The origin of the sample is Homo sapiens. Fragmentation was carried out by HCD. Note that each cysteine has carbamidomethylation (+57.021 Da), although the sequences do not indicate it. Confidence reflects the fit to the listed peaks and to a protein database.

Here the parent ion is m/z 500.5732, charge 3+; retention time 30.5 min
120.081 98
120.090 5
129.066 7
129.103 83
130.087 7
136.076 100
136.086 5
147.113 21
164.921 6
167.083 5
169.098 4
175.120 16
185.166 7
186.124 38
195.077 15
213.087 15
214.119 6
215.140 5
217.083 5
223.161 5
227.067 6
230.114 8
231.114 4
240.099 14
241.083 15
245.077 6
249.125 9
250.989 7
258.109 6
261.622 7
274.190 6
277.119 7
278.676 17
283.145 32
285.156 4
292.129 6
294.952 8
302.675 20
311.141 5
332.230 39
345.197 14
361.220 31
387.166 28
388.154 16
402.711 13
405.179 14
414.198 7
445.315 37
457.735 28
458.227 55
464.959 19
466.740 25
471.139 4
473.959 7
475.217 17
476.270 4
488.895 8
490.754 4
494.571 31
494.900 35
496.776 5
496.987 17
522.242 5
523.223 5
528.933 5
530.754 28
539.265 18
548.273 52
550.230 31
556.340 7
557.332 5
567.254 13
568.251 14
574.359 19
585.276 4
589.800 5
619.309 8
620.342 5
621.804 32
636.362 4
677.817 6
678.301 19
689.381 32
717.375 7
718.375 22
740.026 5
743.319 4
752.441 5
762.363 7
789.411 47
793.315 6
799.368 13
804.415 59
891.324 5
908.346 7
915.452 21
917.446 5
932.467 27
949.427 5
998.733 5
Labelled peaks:
y1 147.113
y3 332.230
y4 445.315
y4++ 223.161
y5 574.359
y6 689.381
y6++ 345.197
y7 804.415
y7++ 402.711
y8 932.467
y8++ 466.740
y9++ 548.273
y10++ 621.804
b2 258.109
b3 405.179
y1-H2O 129.103
y1-NH3 130.087
y5-NH3 557.332
y5-H2O++ 278.676
y8-NH3 915.452
y8-H2O++ 457.735
y8-NH3++ 458.227
y9-H2O++ 539.265
y11-NH3++ 677.817
b2-H2O 240.099
b2-NH3 241.083
b3-H2O 387.166
b3-NH3 388.154
b4-H2O 550.230
b6-H2O 793.315
b7-H2O 908.346
a2 230.114
precursor-H2O+++ 494.571
precursor-NH3+++ 494.900
int(GK) 186.124
int(DE-CO) 217.083
int(DE-H2O) 227.067
int(DE) 245.077
int(EF-CO) 249.125
int(EF) 277.119
int(FY-CO) 283.145
int(YQ) 292.129
int(FY) 311.141
immonium F 120.081
immonium Y 136.076
Peptide matches:
* QEFYQDDELGKK (99%)
Elemental formula: C66H98N16O24
Theoretical neutral mass: 1498.6940 Da
Intensity explained: 68%
Organism: Homo sapiens
Order taken from the database: Q1-E2, G10-K11